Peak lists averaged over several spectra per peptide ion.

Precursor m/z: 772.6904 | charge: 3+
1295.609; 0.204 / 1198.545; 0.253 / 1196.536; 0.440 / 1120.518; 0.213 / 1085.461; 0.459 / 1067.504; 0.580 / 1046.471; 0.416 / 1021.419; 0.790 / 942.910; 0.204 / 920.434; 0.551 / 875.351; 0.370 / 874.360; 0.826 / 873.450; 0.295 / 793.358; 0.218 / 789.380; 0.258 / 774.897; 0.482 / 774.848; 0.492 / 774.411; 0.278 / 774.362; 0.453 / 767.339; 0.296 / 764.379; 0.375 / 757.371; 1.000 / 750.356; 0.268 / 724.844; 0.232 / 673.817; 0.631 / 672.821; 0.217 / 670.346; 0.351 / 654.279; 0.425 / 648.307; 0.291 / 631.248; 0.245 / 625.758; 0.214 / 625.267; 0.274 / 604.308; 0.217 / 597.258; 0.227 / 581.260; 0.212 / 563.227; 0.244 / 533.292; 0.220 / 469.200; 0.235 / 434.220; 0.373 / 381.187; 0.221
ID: HSGVSEGYGFVEFYSHVSAEK
Est. probability: 0.99
Modified residues: none; Formula: C105H146N26O34; Calculated mass: 2315.0495 Da; Explained intensity: 60%; Bonds covered: 15 of 20
What each peak is:
y4 434.22
y5 +V 533.29
y6 +H 670.35
y7 +S 757.37
y8 +Y 920.43
y9 +F 1067.50
y10 +E 1196.54
y11 +V 1295.61
y11 2+ 648.31
y13 2+ +GF 750.36
y19 2+ 1046.47
b4 381.19
b6 +SE 597.26
b7 +G 654.28
b9 +YG 874.36
b10 +F 1021.42
b11 +V 1120.52
b12 2+ +E 625.27
b20 2+ 1085.46
b12 2+ 13C 625.76
b9 13C 875.35

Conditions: Taxonomy: Zea mays. Tandem mass spectra were obtained by CID.